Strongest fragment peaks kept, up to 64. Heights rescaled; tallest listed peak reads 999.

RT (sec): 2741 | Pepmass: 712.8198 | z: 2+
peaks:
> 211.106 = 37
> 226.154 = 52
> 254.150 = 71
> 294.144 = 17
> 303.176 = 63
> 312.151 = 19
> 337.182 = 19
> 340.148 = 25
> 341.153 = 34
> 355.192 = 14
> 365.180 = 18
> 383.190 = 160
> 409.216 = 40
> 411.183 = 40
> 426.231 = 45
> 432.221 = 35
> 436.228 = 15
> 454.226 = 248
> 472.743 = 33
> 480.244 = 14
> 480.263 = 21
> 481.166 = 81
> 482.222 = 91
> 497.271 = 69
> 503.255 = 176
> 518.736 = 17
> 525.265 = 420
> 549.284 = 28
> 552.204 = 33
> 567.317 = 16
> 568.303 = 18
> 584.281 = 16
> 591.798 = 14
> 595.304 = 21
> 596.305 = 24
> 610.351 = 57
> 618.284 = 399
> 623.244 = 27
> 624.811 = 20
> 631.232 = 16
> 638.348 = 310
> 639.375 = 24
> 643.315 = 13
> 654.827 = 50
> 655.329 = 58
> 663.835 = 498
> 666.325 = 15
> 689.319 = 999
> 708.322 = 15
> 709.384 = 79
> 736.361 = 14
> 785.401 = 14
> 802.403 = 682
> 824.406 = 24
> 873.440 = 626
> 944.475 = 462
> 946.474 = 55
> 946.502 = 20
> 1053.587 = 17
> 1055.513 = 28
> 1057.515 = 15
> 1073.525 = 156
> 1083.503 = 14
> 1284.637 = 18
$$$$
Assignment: AS[Phospho]LEAAIADAEQR, confident, 99%
Modifications: phosphorylation on S2
Chemical formula: C55H94N17O25P
Error: -6.6 ppm
Explained intensity: 83%
Bonds covered: 9 of 12
Protein: Keratin, type II cytoskeletal 8 (KRT8, P05787)
Position in protein: 329-341
Organism: Homo sapiens
Order not shown by the fragments: A1-L3, Q12-R13
Fragment assignments: 689.319 is y6, 802.403 is y7, 873.440 is y8, 663.835 is prec-H3PO4^2, 944.475 is y9, 525.265 is b6-H3PO4, 618.284 is y5, 638.348 is b7-H3PO4, 454.226 is b5-H3PO4, 503.255 is y4, 383.190 is b4-H3PO4, 1073.525 is y10, 481.166 is b4, 709.384 is b8-H3PO4, 254.150 is b3-H3PO4, 303.176 is y2, 432.221 is y3, 472.743 is y9^2, 552.204 is b5, 1055.513 is y10-H2O, 623.244 is b6, 824.406 is b9-H3PO4

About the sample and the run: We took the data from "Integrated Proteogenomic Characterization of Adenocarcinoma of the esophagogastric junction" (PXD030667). Derived from Homo sapiens. The sample was digested using trypsin. The peptides were measured on autoflex.